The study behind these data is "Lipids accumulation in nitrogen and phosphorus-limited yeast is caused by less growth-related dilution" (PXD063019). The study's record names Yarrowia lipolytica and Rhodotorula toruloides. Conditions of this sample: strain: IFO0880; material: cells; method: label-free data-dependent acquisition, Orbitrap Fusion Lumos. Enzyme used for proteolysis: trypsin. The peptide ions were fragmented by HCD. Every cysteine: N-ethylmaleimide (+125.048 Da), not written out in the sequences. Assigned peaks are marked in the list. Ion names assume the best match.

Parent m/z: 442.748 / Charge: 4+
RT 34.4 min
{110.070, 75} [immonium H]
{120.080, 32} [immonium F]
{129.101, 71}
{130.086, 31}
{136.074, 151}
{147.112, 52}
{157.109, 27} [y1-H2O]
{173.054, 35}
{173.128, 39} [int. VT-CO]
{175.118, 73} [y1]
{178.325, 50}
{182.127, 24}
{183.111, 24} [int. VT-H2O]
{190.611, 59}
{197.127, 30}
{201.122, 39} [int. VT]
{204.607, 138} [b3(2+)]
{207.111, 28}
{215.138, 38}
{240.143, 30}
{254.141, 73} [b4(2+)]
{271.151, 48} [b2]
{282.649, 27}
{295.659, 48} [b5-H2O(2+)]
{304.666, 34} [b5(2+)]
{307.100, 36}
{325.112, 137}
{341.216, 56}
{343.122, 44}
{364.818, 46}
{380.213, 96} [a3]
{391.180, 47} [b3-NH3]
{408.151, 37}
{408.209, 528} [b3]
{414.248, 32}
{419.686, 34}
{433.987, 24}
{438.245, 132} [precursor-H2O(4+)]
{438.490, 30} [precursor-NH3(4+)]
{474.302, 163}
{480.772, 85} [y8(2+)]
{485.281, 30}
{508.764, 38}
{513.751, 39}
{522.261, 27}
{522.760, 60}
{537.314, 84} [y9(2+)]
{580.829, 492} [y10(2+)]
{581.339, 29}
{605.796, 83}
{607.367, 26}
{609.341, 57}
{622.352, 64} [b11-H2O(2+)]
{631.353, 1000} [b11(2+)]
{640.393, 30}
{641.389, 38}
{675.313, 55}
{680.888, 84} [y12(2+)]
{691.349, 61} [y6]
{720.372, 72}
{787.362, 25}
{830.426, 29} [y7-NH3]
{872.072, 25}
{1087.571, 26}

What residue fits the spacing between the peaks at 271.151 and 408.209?
Observed difference: 137.058. Matching residue: histidine (H). Residue mass: 137.059.

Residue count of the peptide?
15 amino acid residues.

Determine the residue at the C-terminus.
Arginine (R).

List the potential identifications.
RNHVTSIIRPSFANR (99%)

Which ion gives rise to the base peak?
The peak at m/z 631.353 is assigned to b11(2+), which represents the first 11 residues (RNHVTSIIRPS), charge 2+.

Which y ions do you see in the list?
y1, y6, y8, y9, y10 and y12.

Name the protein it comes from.
DNA-directed RNA polymerase subunit beta (Rt10032_c01g0016, A0A511K6M5, Rhodotorula toruloides), residues 229 to 243; number of other genes with the same peptide: 2.

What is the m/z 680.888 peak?
m/z: 680.888 | Ion: y12(2+) | Description: the last 12 residues (VTSIIRPSFANR), charge 2+